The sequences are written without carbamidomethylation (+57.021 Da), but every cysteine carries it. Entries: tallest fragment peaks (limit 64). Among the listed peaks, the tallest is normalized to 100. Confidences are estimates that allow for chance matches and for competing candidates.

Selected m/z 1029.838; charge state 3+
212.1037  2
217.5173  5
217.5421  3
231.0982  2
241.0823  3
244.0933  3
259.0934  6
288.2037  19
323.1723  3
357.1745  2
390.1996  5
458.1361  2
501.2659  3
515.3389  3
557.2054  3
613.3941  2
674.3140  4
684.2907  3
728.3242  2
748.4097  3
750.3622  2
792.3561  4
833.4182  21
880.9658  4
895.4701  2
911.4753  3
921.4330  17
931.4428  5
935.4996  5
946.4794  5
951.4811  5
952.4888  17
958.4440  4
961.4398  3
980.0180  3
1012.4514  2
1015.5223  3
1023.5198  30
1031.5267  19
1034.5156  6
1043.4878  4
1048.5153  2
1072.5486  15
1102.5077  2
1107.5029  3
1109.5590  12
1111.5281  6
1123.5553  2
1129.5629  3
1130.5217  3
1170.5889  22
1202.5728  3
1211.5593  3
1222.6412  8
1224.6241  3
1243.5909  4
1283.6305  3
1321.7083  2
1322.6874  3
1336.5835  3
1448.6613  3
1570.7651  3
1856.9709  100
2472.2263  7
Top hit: EELDQSQTQATPPGFHVIYLPFADDIR (90%)
Molecular formula: C139H207N35O45; Share of listed intensity explained: 40%; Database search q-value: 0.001; Species: Danio rerio; Neutral mass: 3086.492 Da; Order taken from the database: L3-Q7, T8-T11, P12-H16, Y19-L20, P21-D25, I26-R27
What each peak is: y16 = 1856.9709 | y7 = 833.4182 | y2 = 288.2037 | y9 = 1109.5590 | y10 = 1222.6412 | b2 = 259.0934 | b26-NH3^2 = 1448.6613 | y20^2 = 1129.5629 | b2-H2O = 241.0823 | b6-H2O = 684.2907 | y11 = 1321.7083 | a2 = 231.0982 | internal-LDQ = 357.1745

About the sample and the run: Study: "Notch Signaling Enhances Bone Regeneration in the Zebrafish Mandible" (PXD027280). The analysed material came from Danio rerio. Sample details: material: regenerating mandible tissue. The proteins had been digested by trypsin. Measurements were performed with Q Exactive HF as the instrument. The software merged each recognised isotope cluster into one peak at charge 1.